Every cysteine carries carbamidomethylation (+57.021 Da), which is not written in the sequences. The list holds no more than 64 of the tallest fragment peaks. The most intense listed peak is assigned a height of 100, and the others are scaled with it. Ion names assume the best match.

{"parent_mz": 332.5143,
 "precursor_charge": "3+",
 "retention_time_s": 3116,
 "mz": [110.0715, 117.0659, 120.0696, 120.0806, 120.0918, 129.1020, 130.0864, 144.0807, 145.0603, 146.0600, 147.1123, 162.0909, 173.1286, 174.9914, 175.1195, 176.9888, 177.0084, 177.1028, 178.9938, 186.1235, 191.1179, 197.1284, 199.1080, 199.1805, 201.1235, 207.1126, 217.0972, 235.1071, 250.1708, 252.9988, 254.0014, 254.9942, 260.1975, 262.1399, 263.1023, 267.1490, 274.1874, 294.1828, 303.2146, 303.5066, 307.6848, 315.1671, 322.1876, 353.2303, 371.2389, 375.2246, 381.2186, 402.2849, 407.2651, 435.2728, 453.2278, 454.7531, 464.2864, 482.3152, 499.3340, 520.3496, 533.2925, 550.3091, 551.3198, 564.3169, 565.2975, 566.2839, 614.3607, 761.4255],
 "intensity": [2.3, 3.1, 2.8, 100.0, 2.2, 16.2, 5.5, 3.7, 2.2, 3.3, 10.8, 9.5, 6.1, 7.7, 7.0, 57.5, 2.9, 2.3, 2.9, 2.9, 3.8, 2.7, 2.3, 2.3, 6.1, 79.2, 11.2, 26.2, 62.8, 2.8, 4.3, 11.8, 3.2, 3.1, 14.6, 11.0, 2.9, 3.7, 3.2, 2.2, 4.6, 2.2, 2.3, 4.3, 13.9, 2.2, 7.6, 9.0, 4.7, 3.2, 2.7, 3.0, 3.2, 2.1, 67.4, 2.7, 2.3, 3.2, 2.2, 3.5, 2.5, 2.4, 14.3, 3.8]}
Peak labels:
147.1123 y1 +K
303.2146 y2 +R
402.2849 y3 +V
499.3340 y4 +P
250.1708 y4(2+)
614.3607 y5 +D
307.6848 y5(2+)
761.4255 y6 +F
381.2186 y6(2+)
454.7531 y7(2+) +F
303.5066 y7(3+)
235.1071 b2 +SF
129.1020 y1-H2O
130.0864 y1-NH3
217.0972 b2-H2O
207.1126 a2
197.1284 int PV
263.1023 int FD
353.2303 int PVR
120.0806 Imm-F
Possible identities:
1) SFFDPVRK (confidence 99%)
PTMs: none; Calculated monoisotopic mass: 994.5236 Da; Precursor error: -2.6 ppm; Intensity explained: 66%; Cleavages seen: 7 of 7; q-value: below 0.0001; Observed mass: 994.521 Da

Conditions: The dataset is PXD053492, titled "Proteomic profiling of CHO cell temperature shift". The sample is from Cricetulus griseus. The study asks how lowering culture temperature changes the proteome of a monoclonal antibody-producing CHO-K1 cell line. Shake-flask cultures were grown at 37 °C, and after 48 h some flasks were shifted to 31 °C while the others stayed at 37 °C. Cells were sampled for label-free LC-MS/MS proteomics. Recorded for this sample: strain: CHO-K1 (monoclonal antibody producing); material: cells; medium: SFM-II; treatment: 37 °C (no shift). The digesting enzyme was trypsin. Which instrument and fragmentation? Orbitrap Eclipse and HCD.